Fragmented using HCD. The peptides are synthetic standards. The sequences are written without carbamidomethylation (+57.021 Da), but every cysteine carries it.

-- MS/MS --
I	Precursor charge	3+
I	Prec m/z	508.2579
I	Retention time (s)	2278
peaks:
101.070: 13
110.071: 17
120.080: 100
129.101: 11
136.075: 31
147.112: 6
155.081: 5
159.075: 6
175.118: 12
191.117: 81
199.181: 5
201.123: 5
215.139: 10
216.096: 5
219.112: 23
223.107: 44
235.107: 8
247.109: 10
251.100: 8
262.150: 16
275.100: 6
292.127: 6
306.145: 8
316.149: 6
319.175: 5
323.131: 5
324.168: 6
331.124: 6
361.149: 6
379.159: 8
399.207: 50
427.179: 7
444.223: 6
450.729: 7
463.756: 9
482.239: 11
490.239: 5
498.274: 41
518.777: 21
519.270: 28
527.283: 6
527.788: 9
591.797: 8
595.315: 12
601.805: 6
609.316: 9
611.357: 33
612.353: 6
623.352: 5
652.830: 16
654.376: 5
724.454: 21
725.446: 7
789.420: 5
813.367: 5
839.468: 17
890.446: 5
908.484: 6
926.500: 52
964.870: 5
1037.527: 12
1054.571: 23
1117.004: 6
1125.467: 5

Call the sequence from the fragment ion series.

Precursor m/z 508.2579 at 3+ works out to 1521.752 Da neutral mass.

y series, reading in from the C-terminus, initial value water plus a proton (19.018):
y1 175.118: +156.100 = R
y2 262.150: +87.032 = S
y3 399.207: +137.057 = H
y4 498.274: +99.067 = V
y5 611.357: +113.083 = L/I
y6 724.454: +113.097 = L/I
y7 839.468: +115.014 = D
y8 926.500: +87.032 = S
y9 1054.571: +128.071 = Q
Last y -> MH+ (whole peptide): 468.19 = unidentified residues

b series, read from the N-terminus, beginning at a proton (1.007):
b2 219.112: +218.105 = tentatively A + F, order unknown
b3 306.145: +87.033 = S

Given the precursor mass, the b ion at 306.145 and the y ion at 1054.571 break bonds that are 163.05 apart: Y

Reading, N- to C-terminus: {218.105}SYQSDLLVHSR (unresolved stretches are given as masses). Leu and Ile weigh the same, so both are written L.

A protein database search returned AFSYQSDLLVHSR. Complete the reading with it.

The gap of 218.105 is AF, calculated 218.106.
Total: 1521.758 Da calculated, 1521.752 Da from the precursor.

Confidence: 99%
Peak annotations: Imm-F at 120.080, a2 at 191.117, y8 at 926.500, y3 at 399.207, internal SY-CO at 223.107, y4 at 498.274, y5 at 611.357, Imm-Y at 136.075, y9-NH3(2+) at 519.270, y9 at 1054.571, b2 at 219.112, y6 at 724.454, y9-H2O(2+) at 518.777, y7 at 839.468, Imm-H at 110.071, y2 at 262.150, y11(2+) at 652.830, Imm-Q at 101.070, y1 at 175.118, y9-NH3 at 1037.527, y10(2+) at 609.316, y9(2+) at 527.788, y8(2+) at 463.756, internal SY at 251.100, internal FS at 235.107, internal SYQ at 379.159, b3 at 306.145, internal QSD at 331.124, internal YQ at 292.127, y8-H2O at 908.484, internal SDL at 316.149, internal VHS at 324.168, internal SYQ-H2O at 361.149, internal QS at 216.096